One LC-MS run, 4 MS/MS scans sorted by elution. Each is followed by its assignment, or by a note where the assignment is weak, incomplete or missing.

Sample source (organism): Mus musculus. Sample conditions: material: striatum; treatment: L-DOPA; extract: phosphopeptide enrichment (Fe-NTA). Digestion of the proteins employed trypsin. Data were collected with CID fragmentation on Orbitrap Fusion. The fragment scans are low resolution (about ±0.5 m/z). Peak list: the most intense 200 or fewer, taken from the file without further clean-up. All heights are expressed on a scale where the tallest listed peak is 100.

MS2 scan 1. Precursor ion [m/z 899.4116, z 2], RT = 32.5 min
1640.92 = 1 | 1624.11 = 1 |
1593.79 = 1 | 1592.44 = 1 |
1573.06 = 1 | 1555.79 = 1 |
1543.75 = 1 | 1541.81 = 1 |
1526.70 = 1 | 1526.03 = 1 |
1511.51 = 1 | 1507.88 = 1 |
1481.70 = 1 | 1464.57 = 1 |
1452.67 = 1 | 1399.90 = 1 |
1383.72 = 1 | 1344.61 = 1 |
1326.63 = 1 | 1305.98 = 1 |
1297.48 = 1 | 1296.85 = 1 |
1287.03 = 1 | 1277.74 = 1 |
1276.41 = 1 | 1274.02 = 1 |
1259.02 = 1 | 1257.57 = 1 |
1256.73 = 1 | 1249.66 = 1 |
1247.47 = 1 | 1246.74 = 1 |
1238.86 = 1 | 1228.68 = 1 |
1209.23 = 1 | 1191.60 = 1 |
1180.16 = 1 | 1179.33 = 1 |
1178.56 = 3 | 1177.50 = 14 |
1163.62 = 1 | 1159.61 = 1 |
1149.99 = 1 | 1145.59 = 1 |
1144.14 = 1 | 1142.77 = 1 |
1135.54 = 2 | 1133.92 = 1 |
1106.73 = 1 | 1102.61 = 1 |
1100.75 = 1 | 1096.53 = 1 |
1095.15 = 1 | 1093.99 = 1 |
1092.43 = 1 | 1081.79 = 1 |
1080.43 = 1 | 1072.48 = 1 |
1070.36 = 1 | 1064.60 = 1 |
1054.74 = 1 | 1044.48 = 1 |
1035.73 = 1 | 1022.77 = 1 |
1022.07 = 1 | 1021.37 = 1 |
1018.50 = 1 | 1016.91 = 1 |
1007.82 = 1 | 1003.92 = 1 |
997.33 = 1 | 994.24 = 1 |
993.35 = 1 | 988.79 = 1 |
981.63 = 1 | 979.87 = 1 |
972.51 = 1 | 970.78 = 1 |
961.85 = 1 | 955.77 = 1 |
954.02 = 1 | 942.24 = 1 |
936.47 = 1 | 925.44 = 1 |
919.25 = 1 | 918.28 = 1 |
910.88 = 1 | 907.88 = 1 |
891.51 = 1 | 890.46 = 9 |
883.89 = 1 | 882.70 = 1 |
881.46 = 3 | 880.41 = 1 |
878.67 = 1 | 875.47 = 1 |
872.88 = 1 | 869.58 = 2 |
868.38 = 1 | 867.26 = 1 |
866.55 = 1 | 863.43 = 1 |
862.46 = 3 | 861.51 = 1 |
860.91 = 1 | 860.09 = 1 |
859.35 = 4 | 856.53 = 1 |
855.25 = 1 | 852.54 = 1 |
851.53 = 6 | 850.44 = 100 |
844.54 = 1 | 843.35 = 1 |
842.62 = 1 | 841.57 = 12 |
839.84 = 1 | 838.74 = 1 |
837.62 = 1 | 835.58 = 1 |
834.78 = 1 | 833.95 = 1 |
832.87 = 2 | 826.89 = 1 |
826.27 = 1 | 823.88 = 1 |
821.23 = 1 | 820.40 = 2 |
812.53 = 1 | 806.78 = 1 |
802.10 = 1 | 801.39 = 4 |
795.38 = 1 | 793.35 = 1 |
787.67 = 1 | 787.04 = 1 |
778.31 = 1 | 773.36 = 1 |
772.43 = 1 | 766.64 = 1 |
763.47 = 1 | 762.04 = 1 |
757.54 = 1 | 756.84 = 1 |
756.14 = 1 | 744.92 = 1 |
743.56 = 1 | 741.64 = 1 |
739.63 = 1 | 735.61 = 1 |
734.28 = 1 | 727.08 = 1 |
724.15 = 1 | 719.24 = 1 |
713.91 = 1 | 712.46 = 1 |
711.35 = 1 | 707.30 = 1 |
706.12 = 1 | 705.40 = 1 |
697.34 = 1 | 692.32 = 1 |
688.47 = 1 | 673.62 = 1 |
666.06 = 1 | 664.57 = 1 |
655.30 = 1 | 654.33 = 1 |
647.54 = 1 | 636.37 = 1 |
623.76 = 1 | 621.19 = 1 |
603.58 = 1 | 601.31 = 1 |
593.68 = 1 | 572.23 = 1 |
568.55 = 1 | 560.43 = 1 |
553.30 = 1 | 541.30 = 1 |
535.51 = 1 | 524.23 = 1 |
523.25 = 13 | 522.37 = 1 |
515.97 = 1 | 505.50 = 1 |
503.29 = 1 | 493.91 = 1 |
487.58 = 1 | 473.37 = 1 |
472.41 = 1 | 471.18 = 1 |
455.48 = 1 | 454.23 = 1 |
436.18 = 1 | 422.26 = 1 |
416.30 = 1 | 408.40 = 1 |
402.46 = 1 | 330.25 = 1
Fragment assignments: 862.46 -> y8, 1177.50 -> y11 +PSM, 523.25 -> b3-H3PO4, 850.44 -> parent-H3PO4++, 890.46 -> parent-H2O++, 524.23 -> b3-H3PO4 M+1, 863.43 -> y8 M+1, 1178.56 -> y11 M+1
Best hit: [+229.1629]-SHS[+79.9663]PSMSQSGSQLR
Chance of being right: 0.85
Also possible: anything else (0.15)
Chemical formula: C66[13C]4H118N22[15N]O28PS
Mass error: +0.4 ppm
Matched intensity: 54%

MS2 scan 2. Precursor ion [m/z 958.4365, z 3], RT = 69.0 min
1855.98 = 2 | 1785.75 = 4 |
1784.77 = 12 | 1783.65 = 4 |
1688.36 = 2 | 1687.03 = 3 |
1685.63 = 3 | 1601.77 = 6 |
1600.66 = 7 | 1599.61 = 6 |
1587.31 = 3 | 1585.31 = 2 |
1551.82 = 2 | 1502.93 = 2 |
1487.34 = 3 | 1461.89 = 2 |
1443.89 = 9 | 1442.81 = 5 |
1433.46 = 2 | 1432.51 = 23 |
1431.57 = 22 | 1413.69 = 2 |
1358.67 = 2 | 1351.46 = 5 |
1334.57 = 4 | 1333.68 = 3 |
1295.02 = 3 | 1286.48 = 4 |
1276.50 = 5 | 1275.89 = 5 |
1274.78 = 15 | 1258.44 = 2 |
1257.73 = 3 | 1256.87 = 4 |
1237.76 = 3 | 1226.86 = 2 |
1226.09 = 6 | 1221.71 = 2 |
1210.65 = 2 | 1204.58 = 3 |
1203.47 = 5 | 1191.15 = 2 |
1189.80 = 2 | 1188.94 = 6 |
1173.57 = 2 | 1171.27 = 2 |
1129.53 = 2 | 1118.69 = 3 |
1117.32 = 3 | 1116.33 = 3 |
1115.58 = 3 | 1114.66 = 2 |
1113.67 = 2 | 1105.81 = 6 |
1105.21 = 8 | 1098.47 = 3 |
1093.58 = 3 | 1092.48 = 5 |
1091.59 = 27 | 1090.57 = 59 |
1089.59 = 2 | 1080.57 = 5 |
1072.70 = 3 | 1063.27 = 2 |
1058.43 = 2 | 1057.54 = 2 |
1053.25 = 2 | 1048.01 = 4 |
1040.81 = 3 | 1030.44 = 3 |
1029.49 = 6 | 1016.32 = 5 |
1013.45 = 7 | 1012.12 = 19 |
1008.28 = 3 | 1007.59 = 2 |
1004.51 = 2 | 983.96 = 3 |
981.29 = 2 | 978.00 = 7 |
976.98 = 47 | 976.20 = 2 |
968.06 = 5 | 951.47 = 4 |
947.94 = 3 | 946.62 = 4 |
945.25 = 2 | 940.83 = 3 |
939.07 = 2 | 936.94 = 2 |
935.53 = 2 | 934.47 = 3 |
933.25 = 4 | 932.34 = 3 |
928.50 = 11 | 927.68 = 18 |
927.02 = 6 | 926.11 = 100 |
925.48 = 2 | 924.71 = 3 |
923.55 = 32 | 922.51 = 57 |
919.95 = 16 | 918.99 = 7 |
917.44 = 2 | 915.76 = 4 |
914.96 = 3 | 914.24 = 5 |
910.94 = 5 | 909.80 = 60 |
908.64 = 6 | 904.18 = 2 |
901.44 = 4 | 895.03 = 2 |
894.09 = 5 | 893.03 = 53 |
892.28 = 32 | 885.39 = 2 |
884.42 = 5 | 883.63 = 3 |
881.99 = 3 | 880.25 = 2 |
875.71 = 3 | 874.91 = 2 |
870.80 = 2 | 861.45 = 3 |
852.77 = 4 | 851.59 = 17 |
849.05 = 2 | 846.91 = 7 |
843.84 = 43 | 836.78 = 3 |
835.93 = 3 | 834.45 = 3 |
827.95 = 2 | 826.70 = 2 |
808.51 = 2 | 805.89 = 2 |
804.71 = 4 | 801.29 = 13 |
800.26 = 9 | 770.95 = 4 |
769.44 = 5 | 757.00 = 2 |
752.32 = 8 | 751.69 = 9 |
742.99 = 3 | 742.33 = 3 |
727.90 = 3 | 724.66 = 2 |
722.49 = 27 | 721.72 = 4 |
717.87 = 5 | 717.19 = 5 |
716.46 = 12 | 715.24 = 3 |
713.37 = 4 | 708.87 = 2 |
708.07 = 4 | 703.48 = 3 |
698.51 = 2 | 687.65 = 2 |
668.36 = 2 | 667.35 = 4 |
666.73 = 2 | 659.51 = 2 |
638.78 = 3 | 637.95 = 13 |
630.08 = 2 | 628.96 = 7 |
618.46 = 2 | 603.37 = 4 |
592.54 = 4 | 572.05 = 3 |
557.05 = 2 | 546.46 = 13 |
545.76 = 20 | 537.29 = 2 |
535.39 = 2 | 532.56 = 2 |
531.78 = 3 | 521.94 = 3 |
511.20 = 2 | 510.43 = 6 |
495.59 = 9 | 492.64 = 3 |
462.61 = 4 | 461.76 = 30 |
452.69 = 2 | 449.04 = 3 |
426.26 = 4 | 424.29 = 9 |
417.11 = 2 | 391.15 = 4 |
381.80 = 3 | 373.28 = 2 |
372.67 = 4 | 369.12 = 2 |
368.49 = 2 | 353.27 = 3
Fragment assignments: 715.24 -> y5, 1029.49 -> y8 +SVQ, 1203.47 -> y10 +SS, 1334.57 -> y11 +M, 1431.57 -> y12 +P, 716.46 -> y12++, 1599.61 -> y14 +PA, 800.26 -> y14++, 843.84 -> y15++ +S, 1783.65 -> y16 +P, 892.28 -> y16++, 1012.12 -> y19++ +APA, 424.29 -> b2 +[+229.1629]-GH, 851.59 -> b7, 922.51 -> b8 +A, 461.76 -> b8++, 1090.57 -> b10 +PA, 545.76 -> b10++, 1274.78 -> b12 +PS, 637.95 -> b12++, 1442.81 -> b14 +PA, 1333.68 -> y12-H3PO4, 751.69 -> y13++ or y14-H3PO4++, 927.68 -> y18-H3PO4++ or y17++, 926.11 -> parent-H3PO4+++, 852.77 -> b7 M+1, 923.55 -> b8 M+1, 1030.44 -> y8 M+1, 1091.59 -> b10 M+1, 1204.58 -> y10 M+1, 1275.89 -> b12 M+1, 1432.51 -> y12 M+1, 1600.66 -> y14 M+1
Best hit: [+229.1629]-GHAPSTAAPAPSPAPMSSSVQS[+79.9663]DEER
Chance of being right: 0.80
Also possible: [+229.1629]-GHAPSTAAPAPSPAPMSSS[+79.9663]VQSDEER (0.15)
Localization is not certain.

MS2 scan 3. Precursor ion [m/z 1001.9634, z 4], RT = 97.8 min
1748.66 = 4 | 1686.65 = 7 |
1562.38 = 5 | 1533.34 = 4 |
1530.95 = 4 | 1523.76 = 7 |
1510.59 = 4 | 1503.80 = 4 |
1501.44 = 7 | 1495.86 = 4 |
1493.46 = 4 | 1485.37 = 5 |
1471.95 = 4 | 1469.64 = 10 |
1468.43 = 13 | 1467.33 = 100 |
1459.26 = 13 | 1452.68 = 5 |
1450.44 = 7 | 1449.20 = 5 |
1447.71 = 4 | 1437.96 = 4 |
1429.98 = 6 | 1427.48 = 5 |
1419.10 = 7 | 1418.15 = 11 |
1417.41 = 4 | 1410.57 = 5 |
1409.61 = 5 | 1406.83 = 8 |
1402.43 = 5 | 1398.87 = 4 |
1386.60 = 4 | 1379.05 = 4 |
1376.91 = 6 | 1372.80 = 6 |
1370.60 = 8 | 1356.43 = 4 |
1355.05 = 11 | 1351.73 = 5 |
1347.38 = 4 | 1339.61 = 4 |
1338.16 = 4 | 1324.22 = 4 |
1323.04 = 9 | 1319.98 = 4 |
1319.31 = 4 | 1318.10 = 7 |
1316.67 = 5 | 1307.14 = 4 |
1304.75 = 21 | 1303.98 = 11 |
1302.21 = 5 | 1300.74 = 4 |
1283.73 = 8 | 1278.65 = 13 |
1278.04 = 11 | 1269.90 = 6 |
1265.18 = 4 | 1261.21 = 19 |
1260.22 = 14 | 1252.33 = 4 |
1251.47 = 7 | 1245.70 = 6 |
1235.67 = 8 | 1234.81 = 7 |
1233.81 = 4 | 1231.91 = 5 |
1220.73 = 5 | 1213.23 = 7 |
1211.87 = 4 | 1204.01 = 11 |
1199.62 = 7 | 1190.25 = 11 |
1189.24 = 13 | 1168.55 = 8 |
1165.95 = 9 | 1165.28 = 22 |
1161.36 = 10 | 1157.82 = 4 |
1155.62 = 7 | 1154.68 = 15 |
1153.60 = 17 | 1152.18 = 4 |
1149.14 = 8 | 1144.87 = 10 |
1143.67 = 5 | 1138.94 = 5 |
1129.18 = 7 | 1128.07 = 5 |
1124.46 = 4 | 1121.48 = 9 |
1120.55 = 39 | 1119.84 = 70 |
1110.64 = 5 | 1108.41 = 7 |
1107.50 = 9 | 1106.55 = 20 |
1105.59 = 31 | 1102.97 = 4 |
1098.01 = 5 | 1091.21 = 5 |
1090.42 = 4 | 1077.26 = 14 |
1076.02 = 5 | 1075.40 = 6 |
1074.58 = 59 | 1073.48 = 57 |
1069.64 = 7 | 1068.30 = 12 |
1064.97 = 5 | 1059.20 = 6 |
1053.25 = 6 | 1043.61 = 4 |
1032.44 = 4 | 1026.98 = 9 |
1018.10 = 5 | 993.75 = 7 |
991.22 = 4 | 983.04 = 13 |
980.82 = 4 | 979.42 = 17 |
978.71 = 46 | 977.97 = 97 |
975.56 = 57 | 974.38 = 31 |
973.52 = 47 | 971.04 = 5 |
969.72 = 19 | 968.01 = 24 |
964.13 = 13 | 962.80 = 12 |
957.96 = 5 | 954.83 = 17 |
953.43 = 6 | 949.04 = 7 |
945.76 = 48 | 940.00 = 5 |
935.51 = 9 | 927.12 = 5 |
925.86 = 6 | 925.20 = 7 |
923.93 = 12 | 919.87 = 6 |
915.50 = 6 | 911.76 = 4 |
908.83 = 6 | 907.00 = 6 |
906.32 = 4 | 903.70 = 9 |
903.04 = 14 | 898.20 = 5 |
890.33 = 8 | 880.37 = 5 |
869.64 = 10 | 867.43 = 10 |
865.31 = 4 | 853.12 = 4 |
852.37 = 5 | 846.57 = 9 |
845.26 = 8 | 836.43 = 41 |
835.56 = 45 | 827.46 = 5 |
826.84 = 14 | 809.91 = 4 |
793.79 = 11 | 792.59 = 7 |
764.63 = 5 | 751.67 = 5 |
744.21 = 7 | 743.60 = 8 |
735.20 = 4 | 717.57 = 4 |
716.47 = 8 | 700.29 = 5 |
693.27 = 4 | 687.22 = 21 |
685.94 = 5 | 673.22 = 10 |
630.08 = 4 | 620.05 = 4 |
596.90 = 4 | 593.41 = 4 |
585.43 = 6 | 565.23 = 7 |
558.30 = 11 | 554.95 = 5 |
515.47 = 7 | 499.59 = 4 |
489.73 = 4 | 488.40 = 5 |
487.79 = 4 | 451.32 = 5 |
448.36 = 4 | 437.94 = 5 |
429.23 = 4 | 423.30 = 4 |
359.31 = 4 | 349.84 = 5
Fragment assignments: 451.32 -> y3 +FER, 880.37 -> y7, 1105.59 -> y9 +PQ, 1370.60 -> y11 +HQ, 835.56 -> y14++ +PSD, 1204.01 -> y21++, 1260.22 -> y22++ +L, 1303.98 -> y23++ +S, 869.64 -> y23+++, 1418.15 -> y25++ +QT, 429.23 -> b3 +[+229.1629]-AGA, 558.30 -> b4 +E, 716.47 -> b6 +AS, 845.26 -> b7 +E, 1073.48 -> b9 +EV, 1119.84 -> b21-H3PO4++, 945.76 -> y25+++ or y26-H3PO4+++, 717.57 -> b6 M+1, 1106.55 -> y9 M+1
Best hit: [+229.1629]-AGAEASEEVPQTSLSSARPGT[+79.9663]PSDHQPQEATQFER
Chance of being right: 0.40
Also possible: [+229.1629]-AGAEASEEVPQTSLS[+79.9663]SARPGTPSDHQPQEATQFER (0.25); [+229.1629]-AGAEASEEVPQTSLSS[+79.9663]ARPGTPSDHQPQEATQFER (0.20); anything else (0.15)
Localization is not certain.

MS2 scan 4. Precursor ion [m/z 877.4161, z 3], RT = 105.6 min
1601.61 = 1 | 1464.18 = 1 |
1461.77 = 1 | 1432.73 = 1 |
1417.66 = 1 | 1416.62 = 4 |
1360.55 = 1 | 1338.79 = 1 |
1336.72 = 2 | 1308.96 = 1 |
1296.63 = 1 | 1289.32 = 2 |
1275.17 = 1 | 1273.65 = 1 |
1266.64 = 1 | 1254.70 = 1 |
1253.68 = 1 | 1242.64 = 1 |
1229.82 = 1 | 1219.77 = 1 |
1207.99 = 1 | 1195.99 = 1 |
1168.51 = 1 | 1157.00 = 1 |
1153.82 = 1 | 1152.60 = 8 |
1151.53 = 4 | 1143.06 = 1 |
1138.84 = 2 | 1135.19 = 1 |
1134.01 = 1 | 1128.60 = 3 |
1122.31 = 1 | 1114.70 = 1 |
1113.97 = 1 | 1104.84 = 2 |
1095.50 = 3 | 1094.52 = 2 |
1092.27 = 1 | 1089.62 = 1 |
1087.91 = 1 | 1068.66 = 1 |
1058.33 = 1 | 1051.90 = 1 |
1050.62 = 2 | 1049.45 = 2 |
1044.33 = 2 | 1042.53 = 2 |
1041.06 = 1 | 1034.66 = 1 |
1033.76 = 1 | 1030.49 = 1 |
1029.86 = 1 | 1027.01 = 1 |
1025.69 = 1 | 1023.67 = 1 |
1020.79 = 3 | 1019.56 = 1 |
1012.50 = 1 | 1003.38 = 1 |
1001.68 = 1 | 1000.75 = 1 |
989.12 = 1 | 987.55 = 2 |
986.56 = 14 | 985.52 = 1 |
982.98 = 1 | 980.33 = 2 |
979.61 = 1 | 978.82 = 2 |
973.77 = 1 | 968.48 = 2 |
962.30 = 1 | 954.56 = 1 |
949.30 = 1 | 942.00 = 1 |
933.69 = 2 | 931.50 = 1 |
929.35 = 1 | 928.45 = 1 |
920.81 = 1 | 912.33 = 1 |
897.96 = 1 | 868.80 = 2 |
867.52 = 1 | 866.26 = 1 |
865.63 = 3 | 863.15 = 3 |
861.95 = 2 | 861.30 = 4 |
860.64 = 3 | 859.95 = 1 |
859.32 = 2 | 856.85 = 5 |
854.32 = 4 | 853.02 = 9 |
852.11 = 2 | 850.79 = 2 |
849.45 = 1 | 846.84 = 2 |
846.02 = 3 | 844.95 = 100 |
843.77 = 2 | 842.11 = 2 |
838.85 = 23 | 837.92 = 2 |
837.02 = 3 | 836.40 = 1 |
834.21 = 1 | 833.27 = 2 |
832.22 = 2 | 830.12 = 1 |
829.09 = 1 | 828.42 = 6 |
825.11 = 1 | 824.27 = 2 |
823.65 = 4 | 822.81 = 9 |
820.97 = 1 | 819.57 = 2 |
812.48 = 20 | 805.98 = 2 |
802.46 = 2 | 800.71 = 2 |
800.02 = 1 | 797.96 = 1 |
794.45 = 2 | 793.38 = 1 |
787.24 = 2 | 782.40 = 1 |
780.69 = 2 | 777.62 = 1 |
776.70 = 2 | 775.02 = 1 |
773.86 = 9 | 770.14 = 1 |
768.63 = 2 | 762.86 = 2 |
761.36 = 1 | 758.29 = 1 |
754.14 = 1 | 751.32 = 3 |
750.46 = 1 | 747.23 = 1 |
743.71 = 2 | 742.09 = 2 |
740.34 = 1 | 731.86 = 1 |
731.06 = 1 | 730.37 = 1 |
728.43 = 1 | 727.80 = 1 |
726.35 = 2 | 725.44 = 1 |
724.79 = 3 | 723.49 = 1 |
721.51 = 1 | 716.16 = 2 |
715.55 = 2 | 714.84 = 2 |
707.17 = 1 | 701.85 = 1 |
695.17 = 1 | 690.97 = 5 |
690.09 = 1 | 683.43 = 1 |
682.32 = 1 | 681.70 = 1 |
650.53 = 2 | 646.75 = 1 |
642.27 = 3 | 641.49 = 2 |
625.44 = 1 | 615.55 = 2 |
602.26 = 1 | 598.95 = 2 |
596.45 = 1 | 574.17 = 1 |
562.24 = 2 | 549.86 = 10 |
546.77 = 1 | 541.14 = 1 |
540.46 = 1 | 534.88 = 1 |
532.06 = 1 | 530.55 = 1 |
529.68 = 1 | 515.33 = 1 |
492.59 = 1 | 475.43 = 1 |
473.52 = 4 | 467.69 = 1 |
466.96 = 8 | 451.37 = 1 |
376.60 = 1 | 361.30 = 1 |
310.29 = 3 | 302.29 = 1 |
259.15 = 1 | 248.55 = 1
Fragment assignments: 310.29 -> y3++ +SK[+229.1629]R, 466.96 -> y6++ +PTD, 690.97 -> y10++, 822.81 -> y12++ +PS[+79.9663], 986.56 -> b8, 549.86 -> y8-H3PO4++, 773.86 -> y12-H3PO4++, 968.48 -> b8-H2O, 1152.60 -> b10-H3PO4, 1336.72 -> b12-H3PO4, 1416.62 -> b12-H2O, 844.95 -> parent-H3PO4+++, 987.55 -> b8 M+1, 1417.66 -> b12-H2O M+1
Best hit: [+229.1629]-MGPSSSPIPS[+79.9663]PSPS[+79.9663]PTDSK[+229.1629]R
Chance of being right: 0.80
Also possible: [+229.1629]-MGPSSSPIPS[+79.9663]PS[+79.9663]PSPTDSK[+229.1629]R (0.10)
Localization is not certain.